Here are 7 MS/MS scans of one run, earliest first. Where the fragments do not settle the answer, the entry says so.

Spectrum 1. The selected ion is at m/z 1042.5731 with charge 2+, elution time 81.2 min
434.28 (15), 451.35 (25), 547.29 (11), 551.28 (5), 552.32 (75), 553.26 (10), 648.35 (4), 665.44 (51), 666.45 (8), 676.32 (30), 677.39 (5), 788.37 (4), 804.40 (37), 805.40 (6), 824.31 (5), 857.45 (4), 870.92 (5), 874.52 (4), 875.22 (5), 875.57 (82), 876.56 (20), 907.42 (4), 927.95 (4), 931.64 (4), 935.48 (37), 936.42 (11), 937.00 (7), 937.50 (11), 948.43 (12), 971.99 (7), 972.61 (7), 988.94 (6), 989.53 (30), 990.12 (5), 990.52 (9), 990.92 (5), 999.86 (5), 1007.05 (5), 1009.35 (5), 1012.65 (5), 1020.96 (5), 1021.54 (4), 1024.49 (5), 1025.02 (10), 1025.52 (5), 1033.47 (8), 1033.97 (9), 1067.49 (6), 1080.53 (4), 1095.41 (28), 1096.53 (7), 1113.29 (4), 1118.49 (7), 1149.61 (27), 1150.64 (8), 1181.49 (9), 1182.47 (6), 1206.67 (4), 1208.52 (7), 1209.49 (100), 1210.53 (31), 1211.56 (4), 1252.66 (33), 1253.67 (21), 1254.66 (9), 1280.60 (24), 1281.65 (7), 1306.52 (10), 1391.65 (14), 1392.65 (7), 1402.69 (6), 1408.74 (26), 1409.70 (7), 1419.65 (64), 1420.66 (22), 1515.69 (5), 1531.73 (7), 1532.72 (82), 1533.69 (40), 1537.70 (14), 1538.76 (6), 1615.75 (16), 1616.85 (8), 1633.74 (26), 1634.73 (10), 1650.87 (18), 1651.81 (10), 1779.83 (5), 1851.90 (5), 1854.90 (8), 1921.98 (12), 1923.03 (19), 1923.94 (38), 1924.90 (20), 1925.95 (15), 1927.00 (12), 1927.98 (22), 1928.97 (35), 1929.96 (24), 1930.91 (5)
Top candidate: (+304.21)-ELEQMC(+57.02)NPIITK(+304.21)
How sure: secure, 99%
Could also be: n/a
Precursor mass error: +0.7 ppm; Bond coverage: 11 of 11; Observed mass: 2083.132 Da
Interpreted peaks:
- 434.28: b1 or y1-NH3
- 451.35: y1
- 547.29: b2
- 552.32: y2
- 553.26: y2+i
- 665.44: y3
- 666.45: y3+i
- 676.32: b3
- 677.39: b3+i
- 804.40: b4
- 805.40: b4+i
- 857.45: y5-H2O
- 875.57: y5
- 876.56: y5+i
- 907.42: a5
- 935.48: b5
- 936.42: b5+i
- 972.61: y6-NH3
- 989.53: y6
- 1033.47: precursor-H2O^2
- 1067.49: a6
- 1095.41: b6
- 1096.53: b6+i
- 1149.61: y7
- 1150.64: y7+i
- 1181.49: a7
- 1209.49: b7
- 1210.53: b7+i
- 1280.60: y8
- 1281.65: y8+i
- 1306.52: b8
- 1391.65: y9-NH3 or a9
- 1402.69: b9-NH3
- 1408.74: y9
- 1409.70: y9+i
- 1419.65: b9
- 1420.66: b9+i
- 1515.69: b10-NH3
- 1532.72: b10
- 1533.69: b10+i
- 1537.70: y10
- 1538.76: y10+i
- 1615.75: b11-H2O
- 1616.85: b11-H2O+i
- 1633.74: b11
- 1634.73: b11+i
- 1650.87: y11
- 1651.81: y11+i

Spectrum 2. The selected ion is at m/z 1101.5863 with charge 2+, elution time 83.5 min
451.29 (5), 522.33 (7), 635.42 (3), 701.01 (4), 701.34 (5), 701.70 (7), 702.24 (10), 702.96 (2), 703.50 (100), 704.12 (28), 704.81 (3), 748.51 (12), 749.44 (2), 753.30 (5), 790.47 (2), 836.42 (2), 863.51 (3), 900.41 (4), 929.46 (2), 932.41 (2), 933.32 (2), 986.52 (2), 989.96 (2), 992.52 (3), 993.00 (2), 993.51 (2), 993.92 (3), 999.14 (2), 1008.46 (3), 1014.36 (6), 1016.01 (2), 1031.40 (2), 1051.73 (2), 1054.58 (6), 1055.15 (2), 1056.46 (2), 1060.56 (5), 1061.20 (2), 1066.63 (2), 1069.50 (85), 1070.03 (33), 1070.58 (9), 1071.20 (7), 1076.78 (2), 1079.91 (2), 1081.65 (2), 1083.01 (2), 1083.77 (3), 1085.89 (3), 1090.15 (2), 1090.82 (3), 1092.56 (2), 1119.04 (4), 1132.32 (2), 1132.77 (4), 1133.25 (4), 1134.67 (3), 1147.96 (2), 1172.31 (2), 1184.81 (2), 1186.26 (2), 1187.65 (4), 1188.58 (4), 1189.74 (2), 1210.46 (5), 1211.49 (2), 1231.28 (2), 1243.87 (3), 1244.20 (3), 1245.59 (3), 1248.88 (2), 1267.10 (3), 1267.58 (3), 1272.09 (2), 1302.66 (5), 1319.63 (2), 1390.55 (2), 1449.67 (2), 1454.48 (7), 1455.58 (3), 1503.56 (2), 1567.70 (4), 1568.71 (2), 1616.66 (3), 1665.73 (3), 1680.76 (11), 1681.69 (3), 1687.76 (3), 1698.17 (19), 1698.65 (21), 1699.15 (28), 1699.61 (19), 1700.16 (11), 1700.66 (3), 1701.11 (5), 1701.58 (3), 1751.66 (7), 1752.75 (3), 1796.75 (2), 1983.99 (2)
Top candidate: (+304.21)-TMSEM(+15.99)GGPVEDLIAK(+304.21)
How sure: probable, 90%
Could also be: n/a
Precursor mass error: +0.5 ppm; Bond coverage: 11 of 14; Observed mass: 2201.158 Da
Interpreted peaks:
- 451.29: y1
- 522.33: y2
- 635.42: y3
- 748.51: y4
- 749.44: y4+i
- 753.30: b4
- 863.51: y5
- 900.41: b5
- 992.52: y6
- 1014.36: b7
- 1188.58: y8
- 1189.74: y8+i
- 1210.46: b9
- 1211.49: b9+i
- 1245.59: y9
- 1302.66: y10
- 1449.67: y11
- 1454.48: b11
- 1455.58: b11+i
- 1567.70: b12
- 1568.71: b12+i
- 1665.73: y13
- 1680.76: b13
- 1681.69: b13+i
- 1751.66: b14
- 1752.75: b14+i

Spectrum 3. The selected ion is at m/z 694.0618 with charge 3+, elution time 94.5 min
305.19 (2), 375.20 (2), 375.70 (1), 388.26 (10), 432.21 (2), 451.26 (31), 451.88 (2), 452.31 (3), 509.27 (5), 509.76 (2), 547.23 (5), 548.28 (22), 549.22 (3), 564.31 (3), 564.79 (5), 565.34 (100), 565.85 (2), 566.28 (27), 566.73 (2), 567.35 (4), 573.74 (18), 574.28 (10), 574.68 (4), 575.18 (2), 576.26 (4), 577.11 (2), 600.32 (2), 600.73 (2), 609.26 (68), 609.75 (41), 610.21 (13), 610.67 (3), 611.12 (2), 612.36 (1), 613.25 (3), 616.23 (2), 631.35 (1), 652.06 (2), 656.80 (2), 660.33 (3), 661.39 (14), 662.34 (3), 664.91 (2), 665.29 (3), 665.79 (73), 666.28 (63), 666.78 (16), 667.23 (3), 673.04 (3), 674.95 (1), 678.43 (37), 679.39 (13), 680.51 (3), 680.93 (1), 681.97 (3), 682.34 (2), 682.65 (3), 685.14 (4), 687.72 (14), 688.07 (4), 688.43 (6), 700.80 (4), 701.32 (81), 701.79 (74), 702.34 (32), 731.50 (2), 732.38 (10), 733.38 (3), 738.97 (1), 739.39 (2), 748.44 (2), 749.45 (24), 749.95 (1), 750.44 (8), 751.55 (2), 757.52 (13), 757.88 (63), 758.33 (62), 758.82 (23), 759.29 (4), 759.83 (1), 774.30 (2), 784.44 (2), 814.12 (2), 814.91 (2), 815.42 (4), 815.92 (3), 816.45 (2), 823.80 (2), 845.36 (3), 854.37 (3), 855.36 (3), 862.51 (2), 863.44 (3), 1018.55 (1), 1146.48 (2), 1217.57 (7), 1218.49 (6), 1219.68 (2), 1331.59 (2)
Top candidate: unidentified
Observed mass: 2079.164 Da

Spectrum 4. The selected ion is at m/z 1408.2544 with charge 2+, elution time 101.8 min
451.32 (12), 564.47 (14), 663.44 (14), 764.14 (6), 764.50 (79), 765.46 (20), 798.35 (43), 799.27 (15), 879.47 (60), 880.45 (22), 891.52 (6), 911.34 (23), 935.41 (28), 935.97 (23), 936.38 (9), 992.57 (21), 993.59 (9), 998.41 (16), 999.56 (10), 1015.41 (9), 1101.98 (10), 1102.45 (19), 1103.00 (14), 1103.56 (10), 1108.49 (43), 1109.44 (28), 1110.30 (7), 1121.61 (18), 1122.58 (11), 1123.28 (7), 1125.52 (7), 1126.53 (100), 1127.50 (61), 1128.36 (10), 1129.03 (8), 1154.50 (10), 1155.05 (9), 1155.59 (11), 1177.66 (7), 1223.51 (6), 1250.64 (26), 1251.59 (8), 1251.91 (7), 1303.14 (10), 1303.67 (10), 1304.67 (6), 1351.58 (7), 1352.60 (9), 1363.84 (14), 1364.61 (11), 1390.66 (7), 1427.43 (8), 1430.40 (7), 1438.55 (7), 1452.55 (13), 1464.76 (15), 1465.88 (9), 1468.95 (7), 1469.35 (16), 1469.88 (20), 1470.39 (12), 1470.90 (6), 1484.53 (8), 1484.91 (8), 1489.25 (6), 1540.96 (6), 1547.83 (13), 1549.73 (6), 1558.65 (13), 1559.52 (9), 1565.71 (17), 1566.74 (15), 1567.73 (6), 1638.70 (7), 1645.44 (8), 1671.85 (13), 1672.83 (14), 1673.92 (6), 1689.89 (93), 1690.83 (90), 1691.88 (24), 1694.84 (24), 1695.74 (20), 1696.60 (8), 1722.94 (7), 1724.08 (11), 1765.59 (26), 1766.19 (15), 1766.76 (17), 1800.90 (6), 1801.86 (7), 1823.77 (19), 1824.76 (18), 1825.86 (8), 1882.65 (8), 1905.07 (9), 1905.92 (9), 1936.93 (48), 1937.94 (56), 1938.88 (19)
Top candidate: unassigned
Observed mass: 2814.494 Da

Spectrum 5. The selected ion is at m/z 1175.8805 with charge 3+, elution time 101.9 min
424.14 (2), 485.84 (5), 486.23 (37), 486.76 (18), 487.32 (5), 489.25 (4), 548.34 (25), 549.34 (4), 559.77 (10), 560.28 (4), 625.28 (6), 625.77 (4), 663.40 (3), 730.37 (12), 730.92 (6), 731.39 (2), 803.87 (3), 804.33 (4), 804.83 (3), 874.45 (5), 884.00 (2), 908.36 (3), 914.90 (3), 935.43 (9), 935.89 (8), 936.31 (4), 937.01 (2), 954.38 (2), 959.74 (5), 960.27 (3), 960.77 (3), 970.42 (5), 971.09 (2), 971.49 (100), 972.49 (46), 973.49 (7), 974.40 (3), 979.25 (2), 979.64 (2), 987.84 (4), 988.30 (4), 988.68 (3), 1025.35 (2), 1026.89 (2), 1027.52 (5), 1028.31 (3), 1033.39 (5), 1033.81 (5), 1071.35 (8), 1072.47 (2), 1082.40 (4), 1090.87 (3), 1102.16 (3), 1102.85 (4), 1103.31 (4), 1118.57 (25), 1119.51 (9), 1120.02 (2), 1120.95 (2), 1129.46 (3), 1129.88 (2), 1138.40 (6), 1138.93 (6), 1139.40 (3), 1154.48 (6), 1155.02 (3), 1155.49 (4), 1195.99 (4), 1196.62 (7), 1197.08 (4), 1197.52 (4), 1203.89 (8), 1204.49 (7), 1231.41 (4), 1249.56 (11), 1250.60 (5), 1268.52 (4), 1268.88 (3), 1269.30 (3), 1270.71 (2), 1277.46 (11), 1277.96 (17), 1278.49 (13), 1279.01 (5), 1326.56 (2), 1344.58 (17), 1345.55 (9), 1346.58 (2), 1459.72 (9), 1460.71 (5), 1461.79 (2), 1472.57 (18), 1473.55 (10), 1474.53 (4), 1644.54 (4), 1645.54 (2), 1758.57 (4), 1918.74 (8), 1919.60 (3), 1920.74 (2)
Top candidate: (+304.21)-AQC(+57.02)DEYC(+57.02)IQGDNC(+57.02)FPIMFPPNDPK(+304.21) via the M+1 peak
How sure: probable, 90%
Could also be: n/a
Bond coverage: 14 of 23; Observed mass: 3524.620 Da (M+1 peak)
Interpreted peaks:
- 486.76: y6^2
- 548.34: y2
- 549.34: y2+i
- 559.77: y7^2
- 625.28: y8^2
- 663.40: y3
- 730.37: y10^2
- 803.87: y11^2
- 874.45: y5
- 884.00: y12^2
- 908.36: b5
- 971.49: y6
- 972.49: y6+i
- 1033.39: b14^2
- 1071.35: b6
- 1072.47: b6+i
- 1118.57: y7
- 1119.51: y7+i
- 1231.41: b7
- 1249.56: y8
- 1250.60: y8+i
- 1277.96: b18^2
- 1344.58: b8
- 1345.55: b8+i
- 1459.72: y10
- 1460.71: y10+i
- 1472.57: b9
- 1473.55: b9+i
- 1918.74: b13
- 1919.60: b13+i

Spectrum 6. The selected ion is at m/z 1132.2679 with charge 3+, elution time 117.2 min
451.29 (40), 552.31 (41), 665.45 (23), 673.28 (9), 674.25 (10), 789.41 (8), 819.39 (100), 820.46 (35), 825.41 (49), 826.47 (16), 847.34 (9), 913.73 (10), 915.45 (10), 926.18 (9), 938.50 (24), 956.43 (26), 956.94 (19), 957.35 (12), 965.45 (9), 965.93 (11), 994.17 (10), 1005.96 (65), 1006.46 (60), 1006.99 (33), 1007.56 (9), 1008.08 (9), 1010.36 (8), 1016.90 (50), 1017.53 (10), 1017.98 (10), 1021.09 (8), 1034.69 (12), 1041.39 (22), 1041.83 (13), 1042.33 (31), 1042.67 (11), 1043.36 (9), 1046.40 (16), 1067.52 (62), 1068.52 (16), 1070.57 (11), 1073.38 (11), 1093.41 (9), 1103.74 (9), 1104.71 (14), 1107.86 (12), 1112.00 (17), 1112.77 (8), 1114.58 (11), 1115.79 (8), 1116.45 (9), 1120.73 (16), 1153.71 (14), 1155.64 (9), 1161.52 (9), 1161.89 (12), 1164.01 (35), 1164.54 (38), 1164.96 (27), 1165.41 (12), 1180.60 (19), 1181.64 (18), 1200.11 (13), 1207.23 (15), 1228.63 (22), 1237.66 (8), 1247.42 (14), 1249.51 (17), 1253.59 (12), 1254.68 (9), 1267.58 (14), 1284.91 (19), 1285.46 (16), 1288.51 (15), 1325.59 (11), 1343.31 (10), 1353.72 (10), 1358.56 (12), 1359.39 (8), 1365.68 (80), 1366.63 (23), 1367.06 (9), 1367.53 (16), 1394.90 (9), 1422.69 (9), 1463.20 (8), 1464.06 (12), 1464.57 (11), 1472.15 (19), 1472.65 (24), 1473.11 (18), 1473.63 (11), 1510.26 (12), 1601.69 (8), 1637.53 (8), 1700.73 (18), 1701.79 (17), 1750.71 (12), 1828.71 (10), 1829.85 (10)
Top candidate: no peptide assigned
Observed mass: 3393.782 Da

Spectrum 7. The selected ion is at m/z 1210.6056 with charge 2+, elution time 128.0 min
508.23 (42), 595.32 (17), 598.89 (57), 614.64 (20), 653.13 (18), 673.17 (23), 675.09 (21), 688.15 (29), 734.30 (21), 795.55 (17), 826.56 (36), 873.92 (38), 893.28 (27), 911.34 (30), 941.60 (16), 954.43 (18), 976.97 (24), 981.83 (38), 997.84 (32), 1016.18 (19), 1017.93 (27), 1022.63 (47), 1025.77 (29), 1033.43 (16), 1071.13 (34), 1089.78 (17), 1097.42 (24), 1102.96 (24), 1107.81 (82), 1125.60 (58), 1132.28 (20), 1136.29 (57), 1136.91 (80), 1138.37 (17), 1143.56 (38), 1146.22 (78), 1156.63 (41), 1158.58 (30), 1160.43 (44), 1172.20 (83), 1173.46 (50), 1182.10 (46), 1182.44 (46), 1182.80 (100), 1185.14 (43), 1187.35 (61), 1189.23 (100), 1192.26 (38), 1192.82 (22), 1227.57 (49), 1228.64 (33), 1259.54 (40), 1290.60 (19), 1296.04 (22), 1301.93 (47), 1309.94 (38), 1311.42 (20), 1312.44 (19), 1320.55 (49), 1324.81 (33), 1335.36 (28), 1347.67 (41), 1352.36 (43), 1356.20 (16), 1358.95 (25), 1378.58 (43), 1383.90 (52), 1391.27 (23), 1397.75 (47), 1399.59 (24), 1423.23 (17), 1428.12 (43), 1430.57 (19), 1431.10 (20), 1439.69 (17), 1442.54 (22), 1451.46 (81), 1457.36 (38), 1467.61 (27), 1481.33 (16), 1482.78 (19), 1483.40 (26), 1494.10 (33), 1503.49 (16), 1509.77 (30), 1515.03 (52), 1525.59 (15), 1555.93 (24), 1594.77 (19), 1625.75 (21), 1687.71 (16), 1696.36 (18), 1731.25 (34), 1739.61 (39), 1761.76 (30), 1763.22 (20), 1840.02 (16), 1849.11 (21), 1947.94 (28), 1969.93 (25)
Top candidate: no peptide assigned
Observed mass: 2419.197 Da

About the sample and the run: This one is from Macaca mulatta. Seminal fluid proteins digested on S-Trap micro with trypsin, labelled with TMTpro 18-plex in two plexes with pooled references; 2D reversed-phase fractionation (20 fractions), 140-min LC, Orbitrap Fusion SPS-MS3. Peptides were generated by digestion with trypsin. The peptides were measured on Orbitrap Fusion. Fragment masses are of low resolution, good to about 0.5 m/z.